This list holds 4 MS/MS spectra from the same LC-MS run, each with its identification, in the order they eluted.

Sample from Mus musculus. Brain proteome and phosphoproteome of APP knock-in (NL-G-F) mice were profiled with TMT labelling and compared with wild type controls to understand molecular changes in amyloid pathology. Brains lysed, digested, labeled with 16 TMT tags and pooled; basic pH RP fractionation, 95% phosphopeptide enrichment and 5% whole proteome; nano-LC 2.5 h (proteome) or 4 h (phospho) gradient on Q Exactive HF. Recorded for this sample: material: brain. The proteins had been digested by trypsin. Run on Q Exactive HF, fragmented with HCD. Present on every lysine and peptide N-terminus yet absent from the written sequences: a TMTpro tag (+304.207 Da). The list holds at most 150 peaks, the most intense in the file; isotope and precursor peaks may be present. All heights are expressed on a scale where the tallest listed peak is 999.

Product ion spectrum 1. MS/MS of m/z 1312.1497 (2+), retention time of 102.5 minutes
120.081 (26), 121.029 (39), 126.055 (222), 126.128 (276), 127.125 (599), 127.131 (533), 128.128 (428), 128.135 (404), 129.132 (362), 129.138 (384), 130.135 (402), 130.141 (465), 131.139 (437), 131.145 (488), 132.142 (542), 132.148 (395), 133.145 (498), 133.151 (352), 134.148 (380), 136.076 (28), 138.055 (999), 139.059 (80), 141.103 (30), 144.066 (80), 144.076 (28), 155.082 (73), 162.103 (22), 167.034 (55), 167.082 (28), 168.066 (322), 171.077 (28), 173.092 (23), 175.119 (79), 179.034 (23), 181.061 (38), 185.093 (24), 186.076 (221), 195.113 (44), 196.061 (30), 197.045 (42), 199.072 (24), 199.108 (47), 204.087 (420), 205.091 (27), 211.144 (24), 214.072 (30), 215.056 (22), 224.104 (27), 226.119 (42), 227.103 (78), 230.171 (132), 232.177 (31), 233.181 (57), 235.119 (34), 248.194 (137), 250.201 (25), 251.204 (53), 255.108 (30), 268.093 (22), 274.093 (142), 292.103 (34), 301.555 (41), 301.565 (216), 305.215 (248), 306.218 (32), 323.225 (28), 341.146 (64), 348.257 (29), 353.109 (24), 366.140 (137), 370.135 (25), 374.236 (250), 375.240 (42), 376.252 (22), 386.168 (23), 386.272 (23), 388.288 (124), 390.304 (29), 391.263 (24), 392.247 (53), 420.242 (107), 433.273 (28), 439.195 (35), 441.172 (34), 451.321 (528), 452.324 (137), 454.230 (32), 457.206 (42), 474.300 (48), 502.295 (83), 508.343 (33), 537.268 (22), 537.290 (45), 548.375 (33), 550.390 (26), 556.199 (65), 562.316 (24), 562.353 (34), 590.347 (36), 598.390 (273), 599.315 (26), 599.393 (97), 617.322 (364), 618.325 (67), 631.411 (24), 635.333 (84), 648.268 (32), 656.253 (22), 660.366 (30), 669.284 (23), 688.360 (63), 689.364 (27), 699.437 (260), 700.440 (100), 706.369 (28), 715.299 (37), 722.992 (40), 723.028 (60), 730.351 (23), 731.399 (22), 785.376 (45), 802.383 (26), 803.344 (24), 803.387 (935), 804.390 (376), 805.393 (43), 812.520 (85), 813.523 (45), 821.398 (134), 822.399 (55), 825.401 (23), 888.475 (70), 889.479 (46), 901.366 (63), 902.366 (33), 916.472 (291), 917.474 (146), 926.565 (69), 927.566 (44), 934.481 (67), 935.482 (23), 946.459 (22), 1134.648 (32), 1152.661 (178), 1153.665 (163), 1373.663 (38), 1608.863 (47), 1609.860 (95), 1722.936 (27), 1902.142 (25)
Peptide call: S(+79.97)QDADLPGSSGAPENLTFK as its M+1 isotope
How sure: almost certain
Runners-up: none in contention
Chemical formula: C98[13C]14H179N24[15N]4O41P | Monoisotopic mass: 2621.2871 Da | Explained intensity: 65%
Assigned peaks:
y1 +K: 451.321
y2 +F: 598.390
y3 +T: 699.437
y4 +L: 812.520
y5 +N: 926.565
y7 +PE: 1152.661
y13: 1608.863
b3 +S(+79.97)QD: 715.299
b5 +AD: 901.366
y7-H2O: 1134.648
b2-H3PO4: 502.295
b3-H3PO4: 617.322
b4-H3PO4: 688.360
b5-H3PO4: 803.387
b6-H3PO4: 916.472
internal GAP: 226.119
internal PEN: 341.146
internal PGSSG: 386.168
internal PENL: 454.230
internal PGSSGA: 457.206
imm. F: 120.081
tag ion: 305.215
tag reporter: 126.128
tag reporter: 127.125
tag reporter: 127.131
tag reporter: 128.128
tag reporter: 128.135
tag reporter: 129.132
tag reporter: 129.138
tag reporter: 130.135
tag reporter: 130.141
tag reporter: 131.139
tag reporter: 131.145
tag reporter: 132.142
tag reporter: 132.148
tag reporter: 133.145
tag reporter: 133.151
tag reporter: 134.148
tag ion isotope: 306.218
y1 isotope: 452.324
y2 isotope: 599.393
b3-H3PO4 isotope: 618.325
b4-H3PO4 isotope: 689.364
y3 isotope: 700.440
b5-H3PO4 isotope: 804.390
b5-H3PO4 2nd isotope: 805.393
y4 isotope: 813.523
b5 isotope: 902.366
b6-H3PO4 isotope: 917.474
y5 isotope: 927.566
y7 isotope: 1153.665
y13 isotope: 1609.860

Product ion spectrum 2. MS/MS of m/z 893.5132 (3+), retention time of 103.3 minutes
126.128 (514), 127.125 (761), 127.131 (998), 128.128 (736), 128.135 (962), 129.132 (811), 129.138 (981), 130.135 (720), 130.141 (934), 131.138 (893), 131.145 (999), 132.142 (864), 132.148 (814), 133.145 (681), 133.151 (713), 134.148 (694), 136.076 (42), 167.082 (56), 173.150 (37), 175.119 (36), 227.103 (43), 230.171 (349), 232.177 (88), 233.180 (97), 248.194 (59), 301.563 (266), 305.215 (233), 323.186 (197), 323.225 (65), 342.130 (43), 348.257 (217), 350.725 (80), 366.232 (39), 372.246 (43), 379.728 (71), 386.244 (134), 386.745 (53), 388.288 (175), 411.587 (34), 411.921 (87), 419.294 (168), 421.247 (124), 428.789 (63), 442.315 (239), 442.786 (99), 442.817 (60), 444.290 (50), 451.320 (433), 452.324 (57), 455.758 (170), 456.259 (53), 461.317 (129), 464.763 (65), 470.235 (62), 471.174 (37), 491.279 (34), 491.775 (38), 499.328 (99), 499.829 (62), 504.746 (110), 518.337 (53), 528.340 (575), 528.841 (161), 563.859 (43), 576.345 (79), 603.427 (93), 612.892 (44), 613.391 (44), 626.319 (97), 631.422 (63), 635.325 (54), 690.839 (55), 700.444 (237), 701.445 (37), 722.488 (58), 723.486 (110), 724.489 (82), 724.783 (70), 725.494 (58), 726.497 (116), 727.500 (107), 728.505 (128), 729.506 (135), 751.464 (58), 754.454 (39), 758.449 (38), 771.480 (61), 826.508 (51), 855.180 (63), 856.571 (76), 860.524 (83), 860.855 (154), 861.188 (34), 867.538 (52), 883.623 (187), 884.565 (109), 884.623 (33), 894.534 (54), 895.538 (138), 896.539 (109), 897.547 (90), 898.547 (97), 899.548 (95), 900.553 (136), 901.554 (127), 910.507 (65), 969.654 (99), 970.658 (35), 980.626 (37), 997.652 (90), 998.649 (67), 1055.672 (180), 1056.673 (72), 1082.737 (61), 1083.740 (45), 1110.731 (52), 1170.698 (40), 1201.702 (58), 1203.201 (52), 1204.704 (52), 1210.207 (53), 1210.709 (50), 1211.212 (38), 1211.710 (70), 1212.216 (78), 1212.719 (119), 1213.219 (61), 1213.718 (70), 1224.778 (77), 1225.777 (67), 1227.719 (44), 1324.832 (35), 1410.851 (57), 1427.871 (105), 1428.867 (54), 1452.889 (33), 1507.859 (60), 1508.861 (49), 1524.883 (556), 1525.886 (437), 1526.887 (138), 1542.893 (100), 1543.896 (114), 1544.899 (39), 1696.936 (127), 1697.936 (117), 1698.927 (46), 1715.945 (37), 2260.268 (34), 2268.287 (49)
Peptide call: RGIS(+79.97)ALLLNQGN(+0.98)GDKK as its M+1 isotope
How sure: highly likely
Runners-up: none in contention
Chemical formula: C95[13C]21H201N26[15N]6O36P | Monoisotopic mass: 2676.5146 Da | Explained intensity: 72%
Assigned peaks:
y1 +K: 451.320
y2 +K: 883.623
y2++: 442.315
y4 +GD: 1055.672
y4++: 528.340
y5 +N(+0.98): 1170.698
y6 +G: 1227.719
b1 +R: 461.317
b2 +G: 518.337
b3 +I: 631.422
b6++ +S(+79.97)AL: 491.775
b4-H3PO4: 700.444
b4-H3PO4++: 350.725
b5-H3PO4: 771.480
b5-H3PO4++: 386.244
b6-H3PO4: 884.565
b6-H3PO4++: 442.786
b7-H3PO4: 997.652
b7-H3PO4++: 499.328
b8-H3PO4: 1110.731
b9-H3PO4: 1224.778
b9-H3PO4++: 612.892
b12-H3PO4: 1524.883
b14-H3PO4: 1696.936
a3: 603.427
precursor-H3PO4+++: 860.524
tag ion: 305.215
tag reporter: 126.128
tag reporter: 127.125
tag reporter: 127.131
tag reporter: 128.128
tag reporter: 128.135
tag reporter: 129.132
tag reporter: 129.138
tag reporter: 130.135
tag reporter: 130.141
tag reporter: 131.138
tag reporter: 131.145
tag reporter: 132.142
tag reporter: 132.148
tag reporter: 133.145
tag reporter: 133.151
tag reporter: 134.148
b5-H3PO4++ isotope: 386.745
y2++ isotope: 442.817
y1 isotope: 452.324
b7-H3PO4++ isotope: 499.829
y4++ isotope: 528.841
b9-H3PO4++ isotope: 613.391
b4-H3PO4 isotope: 701.445
precursor-H3PO4+++ isotope: 860.855
precursor-H3PO4+++ 2nd isotope: 861.188
y2 isotope: 884.623
b7-H3PO4 isotope: 998.649
y4 isotope: 1056.673
b9-H3PO4 isotope: 1225.777
b12-H3PO4 isotope: 1525.886
b12-H3PO4 2nd isotope: 1526.887
b14-H3PO4 isotope: 1697.936
b14-H3PO4 2nd isotope: 1698.927

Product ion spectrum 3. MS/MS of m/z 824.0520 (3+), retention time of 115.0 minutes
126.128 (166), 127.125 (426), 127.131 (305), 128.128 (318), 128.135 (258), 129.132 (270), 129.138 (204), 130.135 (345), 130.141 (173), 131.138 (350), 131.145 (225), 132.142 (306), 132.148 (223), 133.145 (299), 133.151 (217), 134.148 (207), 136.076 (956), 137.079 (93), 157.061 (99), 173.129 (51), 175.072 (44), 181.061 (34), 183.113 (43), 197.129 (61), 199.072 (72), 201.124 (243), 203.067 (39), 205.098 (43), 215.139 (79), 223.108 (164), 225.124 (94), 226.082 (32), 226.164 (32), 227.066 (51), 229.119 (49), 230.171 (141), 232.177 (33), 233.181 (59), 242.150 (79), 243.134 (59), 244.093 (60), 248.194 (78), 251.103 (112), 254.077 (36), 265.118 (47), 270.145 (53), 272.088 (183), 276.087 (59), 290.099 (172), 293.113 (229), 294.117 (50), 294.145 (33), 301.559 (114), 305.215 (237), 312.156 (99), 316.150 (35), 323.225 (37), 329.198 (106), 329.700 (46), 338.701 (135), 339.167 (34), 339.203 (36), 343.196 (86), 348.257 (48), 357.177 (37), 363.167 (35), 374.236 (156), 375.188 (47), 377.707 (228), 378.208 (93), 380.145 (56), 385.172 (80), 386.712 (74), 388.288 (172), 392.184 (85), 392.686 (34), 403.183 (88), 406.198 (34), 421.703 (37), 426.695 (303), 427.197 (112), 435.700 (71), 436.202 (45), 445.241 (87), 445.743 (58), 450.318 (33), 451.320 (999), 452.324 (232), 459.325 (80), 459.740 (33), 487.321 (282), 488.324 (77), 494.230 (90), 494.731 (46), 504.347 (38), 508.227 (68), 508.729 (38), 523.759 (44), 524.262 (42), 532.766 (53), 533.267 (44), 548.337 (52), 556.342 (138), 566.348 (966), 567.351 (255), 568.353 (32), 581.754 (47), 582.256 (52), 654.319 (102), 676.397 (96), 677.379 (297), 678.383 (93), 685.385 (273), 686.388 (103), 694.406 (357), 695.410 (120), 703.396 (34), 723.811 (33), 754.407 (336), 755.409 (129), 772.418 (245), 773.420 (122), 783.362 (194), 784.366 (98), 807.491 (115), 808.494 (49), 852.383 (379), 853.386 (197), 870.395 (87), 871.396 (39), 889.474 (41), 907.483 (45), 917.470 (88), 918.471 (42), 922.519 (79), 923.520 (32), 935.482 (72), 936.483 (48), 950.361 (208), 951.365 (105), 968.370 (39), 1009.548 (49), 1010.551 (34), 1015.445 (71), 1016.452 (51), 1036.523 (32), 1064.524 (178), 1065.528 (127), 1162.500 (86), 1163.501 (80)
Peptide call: S(+79.97)LS(+79.97)ESYELSSDLQDK as its M+1 isotope
How sure: almost certain
Runners-up: none in contention
Chemical formula: C87[13C]14H165N19[15N]4O43P2 | Monoisotopic mass: 2468.1258 Da | Explained intensity: 67%
Assigned peaks:
y1 +K: 451.320
y1++: 226.164
y2 +D: 566.348
y3 +Q: 694.406
y4 +L: 807.491
y5 +D: 922.519
y6 +S: 1009.548
b5: 968.370
y2-H2O: 548.337
y3-H2O: 676.397
y3-NH3: 677.379
y3-H2O++: 338.701
b2-H3PO4: 487.321
b3-H3PO4: 654.319
b4-H3PO4: 783.362
b5-H3PO4: 870.395
b5-H2O: 950.361
b7-H3PO4: 1162.500
internal SS-H2O: 157.061
internal LS-CO: 173.129
internal SS: 175.072
internal LS-H2O: 183.113
internal LS: 201.124
internal SD: 203.067
internal EL-CO: 215.139
internal SY-CO: 223.108
internal EL-H2O: 225.124
internal DL: 229.119
internal LQ: 242.150
internal EL: 243.134
internal QD: 244.093
internal SY: 251.103
internal YE-CO: 265.118
internal SSD-H2O: 272.088
internal SSD: 290.099
internal YE: 293.113
internal SDL: 316.150
internal DLQ: 357.177
internal ESY: 380.145
internal LSSD: 403.183
internal YEL: 406.198
imm. Y: 136.076
tag ion: 305.215
tag reporter: 126.128
tag reporter: 127.125
tag reporter: 127.131
tag reporter: 128.128
tag reporter: 128.135
tag reporter: 129.132
tag reporter: 129.138
tag reporter: 130.135
tag reporter: 130.141
tag reporter: 131.138
tag reporter: 131.145
tag reporter: 132.142
tag reporter: 132.148
tag reporter: 133.145
tag reporter: 133.151
tag reporter: 134.148
imm. Y isotope: 137.079
internal YE isotope: 294.117
y3-H2O++ isotope: 339.203
y1 isotope: 452.324
b2-H3PO4 isotope: 488.324
y2 isotope: 567.351
y2 2nd isotope: 568.353
y3-NH3 isotope: 678.383
y3 isotope: 695.410
b4-H3PO4 isotope: 784.366
y4 isotope: 808.494
b5-H3PO4 isotope: 871.396
y5 isotope: 923.520
b5-H2O isotope: 951.365
y6 isotope: 1010.551
b7-H3PO4 isotope: 1163.501

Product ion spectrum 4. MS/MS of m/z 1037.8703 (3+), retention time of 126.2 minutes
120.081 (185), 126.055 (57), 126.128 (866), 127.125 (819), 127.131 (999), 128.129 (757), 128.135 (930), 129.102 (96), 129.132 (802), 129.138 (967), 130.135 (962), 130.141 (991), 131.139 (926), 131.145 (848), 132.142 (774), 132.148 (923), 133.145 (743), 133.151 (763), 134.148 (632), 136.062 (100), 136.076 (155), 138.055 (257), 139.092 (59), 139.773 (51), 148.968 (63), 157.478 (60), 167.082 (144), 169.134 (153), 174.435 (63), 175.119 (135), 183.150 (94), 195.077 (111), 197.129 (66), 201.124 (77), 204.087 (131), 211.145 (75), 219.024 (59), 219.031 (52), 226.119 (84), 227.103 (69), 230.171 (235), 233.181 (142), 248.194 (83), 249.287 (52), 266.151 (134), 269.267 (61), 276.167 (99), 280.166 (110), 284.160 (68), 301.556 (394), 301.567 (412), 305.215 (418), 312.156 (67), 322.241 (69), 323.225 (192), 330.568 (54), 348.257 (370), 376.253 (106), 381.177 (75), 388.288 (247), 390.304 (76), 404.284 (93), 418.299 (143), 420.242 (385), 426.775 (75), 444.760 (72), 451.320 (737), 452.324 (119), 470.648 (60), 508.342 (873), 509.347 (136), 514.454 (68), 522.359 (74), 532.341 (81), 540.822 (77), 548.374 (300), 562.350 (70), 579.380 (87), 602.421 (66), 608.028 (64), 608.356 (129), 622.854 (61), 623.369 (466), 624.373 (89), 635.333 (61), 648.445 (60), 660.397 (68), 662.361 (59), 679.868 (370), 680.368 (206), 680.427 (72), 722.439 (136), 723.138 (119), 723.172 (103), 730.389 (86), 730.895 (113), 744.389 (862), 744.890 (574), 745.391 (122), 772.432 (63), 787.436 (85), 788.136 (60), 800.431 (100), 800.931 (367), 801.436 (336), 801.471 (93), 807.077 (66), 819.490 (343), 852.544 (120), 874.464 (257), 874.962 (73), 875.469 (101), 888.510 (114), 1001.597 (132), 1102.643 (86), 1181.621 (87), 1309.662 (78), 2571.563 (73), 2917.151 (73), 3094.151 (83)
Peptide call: DKPMYDEIFYTLS(+79.97)PVDGK as its M+1 isotope
How sure: almost certain
Runners-up: none in contention
Chemical formula: C121[13C]21H220N23[15N]6O43PS | Monoisotopic mass: 3109.5905 Da | Explained intensity: 74%
Assigned peaks:
y1 +K: 451.320
y2 +G: 508.342
y3 +D: 623.369
y4 +V: 722.439
y5 +P: 819.490
b1 +D: 420.242
b2 +K: 852.544
b2++: 426.775
b4++ +PM: 540.822
b6++ +YD: 679.868
b7++ +E: 744.389
b8++ +I: 800.931
b9++ +F: 874.464
y6-H3PO4: 888.510
y6-H3PO4++: 444.760
y7-H3PO4: 1001.597
y8-H3PO4: 1102.643
internal PV-CO: 169.134
internal PV: 197.129
internal PVD: 312.156
imm. F: 120.081
imm. Y: 136.076
tag ion: 305.215
tag reporter: 126.128
tag reporter: 127.125
tag reporter: 127.131
tag reporter: 128.129
tag reporter: 128.135
tag reporter: 129.132
tag reporter: 129.138
tag reporter: 130.135
tag reporter: 130.141
tag reporter: 131.139
tag reporter: 131.145
tag reporter: 132.142
tag reporter: 132.148
tag reporter: 133.145
tag reporter: 133.151
tag reporter: 134.148
y1 isotope: 452.324
y2 isotope: 509.347
y3 isotope: 624.373
b6++ isotope: 680.368
b7++ isotope: 744.890
b7++ 2nd isotope: 745.391
b8++ isotope: 801.436
b9++ isotope: 874.962
b9++ 2nd isotope: 875.469